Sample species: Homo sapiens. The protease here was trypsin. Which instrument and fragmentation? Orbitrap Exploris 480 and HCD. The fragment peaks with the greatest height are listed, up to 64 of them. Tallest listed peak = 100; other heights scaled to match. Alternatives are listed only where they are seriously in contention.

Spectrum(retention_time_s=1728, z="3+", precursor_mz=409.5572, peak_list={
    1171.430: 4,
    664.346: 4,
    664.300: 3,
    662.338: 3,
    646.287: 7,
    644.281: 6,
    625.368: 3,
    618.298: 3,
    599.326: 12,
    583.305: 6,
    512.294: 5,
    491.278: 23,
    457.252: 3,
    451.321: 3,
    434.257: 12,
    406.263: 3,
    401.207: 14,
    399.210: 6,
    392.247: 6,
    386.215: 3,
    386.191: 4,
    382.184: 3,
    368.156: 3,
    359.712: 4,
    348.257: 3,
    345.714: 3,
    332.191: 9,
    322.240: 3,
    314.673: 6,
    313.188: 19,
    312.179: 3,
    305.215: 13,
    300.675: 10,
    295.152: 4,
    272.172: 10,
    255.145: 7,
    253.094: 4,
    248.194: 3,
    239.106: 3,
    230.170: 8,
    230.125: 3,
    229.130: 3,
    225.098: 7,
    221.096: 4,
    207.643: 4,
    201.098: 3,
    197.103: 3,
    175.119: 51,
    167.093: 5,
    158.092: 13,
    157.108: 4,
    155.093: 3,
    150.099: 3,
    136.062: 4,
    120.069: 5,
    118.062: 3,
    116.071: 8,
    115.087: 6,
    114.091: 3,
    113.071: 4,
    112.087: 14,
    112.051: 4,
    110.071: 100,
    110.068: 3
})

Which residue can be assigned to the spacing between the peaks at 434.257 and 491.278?
Between the peaks lies a gap of 57.021, matching glycine (G), for which the residue mass is 57.021.

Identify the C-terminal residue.
That is arginine (R).

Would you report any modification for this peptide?
Yes; a TMTpro tag on the N-terminus.

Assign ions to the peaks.
| m/z | ion |
|---|---|
| 175.119 | y1 |
| 312.179 | y2 |
| 399.210 | y3 |
| 512.294 | y4 |
| 599.326 | y5 |
| 434.257 | b1 |
| 491.278 | b2 |
| 314.673 | b3++ |
| 157.108 | y1-H2O |
| 158.092 | y1-NH3 |
| 295.152 | y2-NH3 |
| 382.184 | y3-NH3 |
| 406.263 | a1 |
| 197.103 | internal-HS-CO |
| 225.098 | internal-HS |
| 110.071 | immonium H |
| 112.087 | immonium R-NH3 |
| 305.215 | whole tag |

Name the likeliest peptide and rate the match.
[TMTpro]-EGHSLSHR
Certainty: 0.99